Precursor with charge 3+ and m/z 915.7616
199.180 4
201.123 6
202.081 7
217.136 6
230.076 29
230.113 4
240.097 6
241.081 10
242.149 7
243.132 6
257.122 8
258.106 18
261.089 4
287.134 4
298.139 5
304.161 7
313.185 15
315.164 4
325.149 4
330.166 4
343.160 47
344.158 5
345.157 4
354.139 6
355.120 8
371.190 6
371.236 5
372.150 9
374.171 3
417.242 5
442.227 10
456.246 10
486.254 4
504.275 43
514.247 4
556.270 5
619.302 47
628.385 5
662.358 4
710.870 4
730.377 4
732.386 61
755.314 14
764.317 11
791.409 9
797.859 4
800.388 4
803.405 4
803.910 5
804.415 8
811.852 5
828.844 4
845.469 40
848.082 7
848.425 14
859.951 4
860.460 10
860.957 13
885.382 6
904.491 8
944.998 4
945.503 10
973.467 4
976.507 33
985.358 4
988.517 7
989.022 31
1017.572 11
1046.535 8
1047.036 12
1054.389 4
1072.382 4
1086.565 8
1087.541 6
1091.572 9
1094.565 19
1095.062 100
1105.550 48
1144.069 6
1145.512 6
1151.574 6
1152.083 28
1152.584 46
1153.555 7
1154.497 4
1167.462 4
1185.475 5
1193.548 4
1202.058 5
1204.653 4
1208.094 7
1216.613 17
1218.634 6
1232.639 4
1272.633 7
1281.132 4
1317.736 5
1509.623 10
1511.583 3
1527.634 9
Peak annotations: y2 = 304.161, y3 = 417.242, y4 = 504.275, y5 = 619.302, y6 = 732.386, y7 = 845.469, y8 = 976.507, y9 = 1105.550, y10 = 1218.634, y20^2 = 1145.512, y21^2 = 1202.058, b2 = 230.076, b3 = 343.160, b4 = 456.246, b7 = 800.388, b14 = 1527.634, b14^2 = 764.317, b16^2 = 885.382, y2-17 = 287.134, y9-18 = 1087.541, b3-18 = 325.149, b14-18 = 1509.623, b14-18^2 = 755.314, b15-18^2 = 811.852, a2 = 202.081, a3 = 315.164, internal SI = 201.123, internal IE = 243.132, internal EM = 261.089, internal SIE = 330.166, internal LC[+57.0215]A = 345.157, internal HTN[+0.9840] = 354.139, internal IEM = 374.171
Candidate: NDILC[+57.0215]AIHTN[+0.9840]GDDSIEMILDSIER
Posterior probability: 0.90
Intensity explained: 44% | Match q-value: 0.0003 | Protein match: Amidohydrolase 3 domain-containing protein (TRIADDRAFT_62053, B3SCP8) | Measured neutral mass: 2744.263 Da | Residues the ladder does not order: N1-D2, C5-I7, H8-S14, E23-R24

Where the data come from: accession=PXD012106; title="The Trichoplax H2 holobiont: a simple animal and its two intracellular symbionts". The analysed material came from Trichoplax sp. H2. Conditions of this sample: material: whole animals. Proteins were subjected to digestion with trypsin. Run on Q Exactive, fragmented with HCD.